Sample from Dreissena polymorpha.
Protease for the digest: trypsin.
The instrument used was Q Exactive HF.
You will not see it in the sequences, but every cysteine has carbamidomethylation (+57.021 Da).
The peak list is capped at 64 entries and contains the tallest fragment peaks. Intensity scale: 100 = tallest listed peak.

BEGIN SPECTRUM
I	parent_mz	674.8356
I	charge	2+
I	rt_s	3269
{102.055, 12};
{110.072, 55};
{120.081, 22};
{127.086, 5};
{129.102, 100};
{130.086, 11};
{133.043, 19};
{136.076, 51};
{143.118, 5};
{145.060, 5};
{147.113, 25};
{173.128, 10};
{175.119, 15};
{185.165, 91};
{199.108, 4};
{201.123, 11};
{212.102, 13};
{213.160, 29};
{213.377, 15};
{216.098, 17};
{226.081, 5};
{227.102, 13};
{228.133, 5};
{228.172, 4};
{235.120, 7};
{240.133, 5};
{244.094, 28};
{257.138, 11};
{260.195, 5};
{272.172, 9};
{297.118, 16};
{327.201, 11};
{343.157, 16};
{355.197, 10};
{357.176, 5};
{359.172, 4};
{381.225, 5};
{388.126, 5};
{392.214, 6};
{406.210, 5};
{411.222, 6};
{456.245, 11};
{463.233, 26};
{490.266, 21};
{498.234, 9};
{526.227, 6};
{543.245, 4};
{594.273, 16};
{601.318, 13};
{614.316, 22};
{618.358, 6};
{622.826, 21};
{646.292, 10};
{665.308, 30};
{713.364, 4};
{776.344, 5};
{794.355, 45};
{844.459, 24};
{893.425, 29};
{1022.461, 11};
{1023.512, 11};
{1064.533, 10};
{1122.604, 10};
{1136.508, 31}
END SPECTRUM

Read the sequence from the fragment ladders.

Precursor (2+) at m/z 674.8356: neutral mass 1347.657 Da.

Here is the y series, read from the C-terminus and starting from water plus a proton (19.018):
y1 147.113: +128.095 = K
y 406.210: +259.097 = a gap, perhaps C(+57.02) + V, or M + Q
y 463.233: +57.023 = G
y 594.273: +131.040 = M
y 665.308: +71.035 = A
y 794.355: +129.047 = E
y 893.425: +99.070 = V
y 1022.461: +129.036 = E
y 1136.508: +114.047 = N
Final y -> MH+: 212.16 = a gap, perhaps L/I + V

The b series goes from the N-terminus, and its starting value is a proton (1.007):
b2 213.160: +212.153 = a gap, perhaps L/I + V
b3 327.201: +114.041 = N
b4 456.245: +129.044 = E

So far the sequence reads <212.153>NEVEAMG<259.097>K, with masses in place of the unread parts.

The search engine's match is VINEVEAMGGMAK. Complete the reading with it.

VI accounts for the 212.153 gap (calc. 212.152).
GMA accounts for the 259.097 gap (calc. 259.099).
The whole peptide comes to 1347.653 Da, against 1347.657 measured.

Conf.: almost certain
Fragment ions:
102.055  imm E
129.102  y1-H2O
130.086  y1-NH3
147.113  y1
185.165  a2
201.123  y2-NH3
213.160  b2
327.201  b3
357.176  internal INE
406.210  y4
456.245  b4
463.233  y5
594.273  y6
665.308  y7
776.344  y8-H2O
794.355  y8
893.425  y9
1022.461  y10
1136.508  y11